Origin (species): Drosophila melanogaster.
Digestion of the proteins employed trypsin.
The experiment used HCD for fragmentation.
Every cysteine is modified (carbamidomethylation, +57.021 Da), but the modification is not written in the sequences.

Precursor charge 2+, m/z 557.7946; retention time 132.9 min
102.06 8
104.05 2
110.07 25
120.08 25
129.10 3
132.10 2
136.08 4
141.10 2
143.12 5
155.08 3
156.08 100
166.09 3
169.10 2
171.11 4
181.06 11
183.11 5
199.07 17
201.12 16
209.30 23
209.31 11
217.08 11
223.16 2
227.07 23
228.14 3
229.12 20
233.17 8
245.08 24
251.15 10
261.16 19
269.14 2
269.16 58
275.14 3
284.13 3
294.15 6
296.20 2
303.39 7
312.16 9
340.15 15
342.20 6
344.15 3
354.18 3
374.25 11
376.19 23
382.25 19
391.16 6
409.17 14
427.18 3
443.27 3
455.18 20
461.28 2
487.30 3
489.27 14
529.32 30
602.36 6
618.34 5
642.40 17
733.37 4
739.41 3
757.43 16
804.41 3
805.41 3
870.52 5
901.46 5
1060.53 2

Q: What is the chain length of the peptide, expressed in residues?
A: It contains 9 residues.

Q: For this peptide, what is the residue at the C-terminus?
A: The residue is histidine (H).

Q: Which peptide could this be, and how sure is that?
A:
  EDLDLFILH	0.99

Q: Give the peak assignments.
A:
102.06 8 a1
104.05 2 ?
110.07 25 immonium H
120.08 25 immonium F
129.10 3 ?
132.10 2 ?
136.08 4 ?
141.10 2 ?
143.12 5 ?
155.08 3 ?
156.08 100 y1
166.09 3 ?
169.10 2 ?
171.11 4 ?
181.06 11 ?
183.11 5 ?
199.07 17 ?
201.12 16 internal-DL-CO
209.30 23 ?
209.31 11 ?
217.08 11 a2
223.16 2 ?
227.07 23 b2-H2O
228.14 3 ?
229.12 20 internal-DL
233.17 8 internal-LF-CO
245.08 24 b2
251.15 10 y2-H2O
261.16 19 internal-LF
269.14 2 ?
269.16 58 y2
275.14 3 ?
284.13 3 ?
294.15 6 ?
296.20 2 ?
303.39 7 ?
312.16 9 ?
340.15 15 b3-H2O
342.20 6 internal-LDL
344.15 3 internal-DLD
354.18 3 ?
374.25 11 internal-LFI
376.19 23 internal-DLF
382.25 19 y3
391.16 6 ?
409.17 14 ?
427.18 3 ?
443.27 3 ?
455.18 20 b4-H2O
461.28 2 ?
487.30 3 ?
489.27 14 internal-LDLF
529.32 30 y4
602.36 6 ?
618.34 5 ?
642.40 17 y5
733.37 4 ?
739.41 3 y6-H2O
757.43 16 y6
804.41 3 ?
805.41 3 ?
870.52 5 y7
901.46 5 ?
1060.53 2 ?

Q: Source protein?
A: MICOS complex subunit Mic60 (Mitofilin, P91928), residues 386 to 394.